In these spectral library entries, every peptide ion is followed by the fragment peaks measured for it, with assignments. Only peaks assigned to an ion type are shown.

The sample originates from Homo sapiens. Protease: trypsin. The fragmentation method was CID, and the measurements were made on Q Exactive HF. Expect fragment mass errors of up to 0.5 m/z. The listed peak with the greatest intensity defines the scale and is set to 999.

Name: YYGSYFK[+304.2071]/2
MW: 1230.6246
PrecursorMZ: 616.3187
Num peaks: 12
299.2 158 a2
451.3 632 y1
452.2 125 y1 M+1
471.1 102 b4
581.4 147 y2-NH3
598.3 999 y2
599.3 199 y2 M+1
607.5 570 parent-H2O++
634.2 127 b5
761.4 229 y3
781.4 106 b6
905.5 291 y5
Conf.: 0.95

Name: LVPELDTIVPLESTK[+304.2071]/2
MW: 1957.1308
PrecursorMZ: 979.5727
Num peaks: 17
451.3 132 y1
524.5 50 a5
639.4 246 y3
640.3 55 y3 M+1
750.4 118 b7-H2O or y4-H2O
768.3 347 b7 or y4
863.5 267 b8-H2O or y5-H2O
873.6 999 y13++
881.5 530 y5 or b8
952.6 60 a9
960.5 128 y6-H2O
961.5 282 y6-NH3
962.5 214 y6-NH3 M+1
1077.7 978 y7
1078.7 305 y7 M+1
1190.7 95 y8 or b11
1319.7 49 b12
Conf.: 0.99

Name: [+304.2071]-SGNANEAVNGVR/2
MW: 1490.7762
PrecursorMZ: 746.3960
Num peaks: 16
392.3 136 b1
428.4 81 y4-NH3
445.3 77 y4
563.3 122 b3
615.4 445 y6
634.4 93 b4
737.8 999 parent-H2O++
858.4 98 y8
877.4 353 b6
929.5 87 y9
948.4 159 b7
1043.5 77 y10
1047.6 232 b8
1100.5 254 y11
1161.6 74 b9
1317.6 161 b11
Conf.: 0.99